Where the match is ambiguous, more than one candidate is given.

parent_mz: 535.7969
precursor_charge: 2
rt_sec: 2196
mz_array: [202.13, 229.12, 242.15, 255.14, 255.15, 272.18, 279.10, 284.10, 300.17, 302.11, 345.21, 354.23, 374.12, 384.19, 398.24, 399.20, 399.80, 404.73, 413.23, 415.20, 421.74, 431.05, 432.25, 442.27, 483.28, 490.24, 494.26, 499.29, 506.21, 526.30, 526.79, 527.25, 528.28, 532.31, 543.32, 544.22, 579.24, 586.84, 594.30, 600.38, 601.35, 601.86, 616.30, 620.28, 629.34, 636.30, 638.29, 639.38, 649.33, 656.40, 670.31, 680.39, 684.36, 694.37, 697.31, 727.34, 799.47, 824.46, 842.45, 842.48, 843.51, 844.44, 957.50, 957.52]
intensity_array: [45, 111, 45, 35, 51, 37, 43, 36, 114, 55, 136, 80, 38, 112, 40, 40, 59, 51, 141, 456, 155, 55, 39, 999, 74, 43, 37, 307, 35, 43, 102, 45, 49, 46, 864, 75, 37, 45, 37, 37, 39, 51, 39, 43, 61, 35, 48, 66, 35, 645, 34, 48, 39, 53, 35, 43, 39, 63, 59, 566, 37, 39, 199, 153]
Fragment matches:
345.21: y(3)+
442.27: y(4)+
543.32: y(5)+
656.40: y(6)+
842.48: y(7)+
421.74: y(7)++
957.50: y(8)+
229.12: b(2)+
415.20: b(3)+
528.28: b(4)+
629.34: b(5)+
639.38: y(6)-NH3+
824.46: y(7)-H2O+
413.23: y(7)-NH3++
526.79: prec-H2O++
272.18: int WI-CO
300.17: int WI
Match: LDWITPPTK (almost certain, 99%)
Elemental formula: C51H79N11O14
Calculated mass: 1069.5808 Da
Mass error: -1.4 ppm
Explained intensity: 65%
Bond coverage: 6 of 8
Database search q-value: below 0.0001
Source protein: Acetyl-coenzyme A synthetase (acsA, Q9A2I0)
Location: 47-55
Species: Caulobacter vibrioides
Neutral mass: 1069.579 Da
Order not fixed by the main ion series: P7-K9

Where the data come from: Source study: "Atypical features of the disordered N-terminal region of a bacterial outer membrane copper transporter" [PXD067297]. The sample originates from Caulobacter vibrioides NA1000. Sample details: strain: NA1000; medium: PYE. The peptides result from digestion with trypsin. Acquisition was done on timsTOF Pro.